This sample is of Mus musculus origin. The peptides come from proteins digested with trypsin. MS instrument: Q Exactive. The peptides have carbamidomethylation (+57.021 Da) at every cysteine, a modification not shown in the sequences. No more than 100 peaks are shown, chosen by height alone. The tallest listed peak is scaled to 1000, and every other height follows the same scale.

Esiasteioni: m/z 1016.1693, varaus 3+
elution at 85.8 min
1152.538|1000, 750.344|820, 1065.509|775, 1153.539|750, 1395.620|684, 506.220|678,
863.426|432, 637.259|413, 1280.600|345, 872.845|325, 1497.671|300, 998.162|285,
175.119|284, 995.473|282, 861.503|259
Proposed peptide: IKPYGTVTAANSSFLTDGASAMLIMSEDR (90%)
Molecular formula: C131H212N34O45S2
Theoretical neutral mass: 3045.4787 Da
Backbone bonds with an ion: 9 of 28
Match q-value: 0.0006
Source protein: Trifunctional enzyme subunit beta, mitochondrial (Hadhb, Q99JY0)
Order taken from the database: I1-T16, G18-A19, A21-M22, S26-D28
Assigned peaks:
175.119 → y1+
506.220 → y4+
637.259 → y5+
750.344 → y6+
863.426 → y7+
1065.509 → y9+
1152.538 → y10+
1280.600 → y12+
1395.620 → y13+
1153.539 → y10+ isotope